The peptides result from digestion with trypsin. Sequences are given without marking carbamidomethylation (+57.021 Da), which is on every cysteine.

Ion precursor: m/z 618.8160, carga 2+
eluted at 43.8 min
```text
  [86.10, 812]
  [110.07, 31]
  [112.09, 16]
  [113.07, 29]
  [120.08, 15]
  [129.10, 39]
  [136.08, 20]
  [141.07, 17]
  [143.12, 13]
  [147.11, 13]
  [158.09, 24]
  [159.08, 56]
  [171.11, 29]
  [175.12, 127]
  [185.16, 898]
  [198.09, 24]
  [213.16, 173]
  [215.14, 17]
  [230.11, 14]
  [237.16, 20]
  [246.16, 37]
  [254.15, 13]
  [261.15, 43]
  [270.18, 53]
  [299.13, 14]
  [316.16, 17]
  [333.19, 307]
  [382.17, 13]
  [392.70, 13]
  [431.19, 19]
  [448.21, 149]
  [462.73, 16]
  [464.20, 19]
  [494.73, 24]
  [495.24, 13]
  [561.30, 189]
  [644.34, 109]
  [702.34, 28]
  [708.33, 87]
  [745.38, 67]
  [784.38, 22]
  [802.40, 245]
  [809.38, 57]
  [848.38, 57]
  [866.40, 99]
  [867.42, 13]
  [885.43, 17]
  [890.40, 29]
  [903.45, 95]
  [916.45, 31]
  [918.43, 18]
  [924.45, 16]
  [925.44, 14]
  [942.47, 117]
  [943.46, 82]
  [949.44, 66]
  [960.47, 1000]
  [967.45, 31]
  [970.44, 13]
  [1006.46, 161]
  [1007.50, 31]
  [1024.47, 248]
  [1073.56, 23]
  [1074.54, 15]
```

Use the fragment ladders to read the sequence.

Charge 2+ and m/z 618.8160 put the neutral mass of the precursor at 1235.617 Da.

Reading from the C-terminal end, the y series starts at water plus a proton (19.018):
y1 175.12: +156.10 = R
y2 246.16: +71.04 = A
y3 333.19: +87.03 = S
y4 448.21: +115.02 = D
y5 561.30: +113.09 = L/I
y6 708.33: +147.03 = M(+15.99)
y7 809.38: +101.05 = T
y8 866.40: +57.02 = G
y9 967.45: +101.05 = T
y10 1024.47: +57.02 = G
From the end of the y ladder to the whole peptide (MH+): 212.15 = a gap consistent with L/I + V

The b series goes from the N-terminus, and its starting value is a proton (1.007):
b2 213.16: +212.15 = a gap consistent with L/I + V
b3 270.18: +57.02 = G

Partial sequence: <gap 212.15>GTGTM[Oxidation]LDSAR. Any L could be I.

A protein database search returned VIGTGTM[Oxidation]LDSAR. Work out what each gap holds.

VI accounts for the 212.15 gap (calc. 212.152).
The peptide's calculated mass is 1235.618 Da.

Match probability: 99%
Fragment assignments: 86.10 Imm-L/I | 112.09 Imm-R-NH3 | 141.07 int. GT-H2O | 143.12 int. IG-CO | 158.09 y1-NH3 | 159.08 int. GT | 171.11 int. IG | 175.12 y1 | 185.16 a2 | 213.16 b2 | 246.16 y2 | 270.18 b3 | 316.16 y3-NH3 | 333.19 y3 | 431.19 y4-NH3 | 448.21 y4 | 561.30 y5 | 644.34 y6-CH4SO | 708.33 y6 | 745.38 y7-CH4SO | 802.40 y8-CH4SO | 809.38 y7 | 848.38 y8-H2O | 866.40 y8 | 903.45 y9-CH4SO | 949.44 y9-H2O | 960.47 y10-CH4SO | 967.45 y9 | 1006.46 y10-H2O | 1024.47 y10 | 1073.56 y11-CH4SO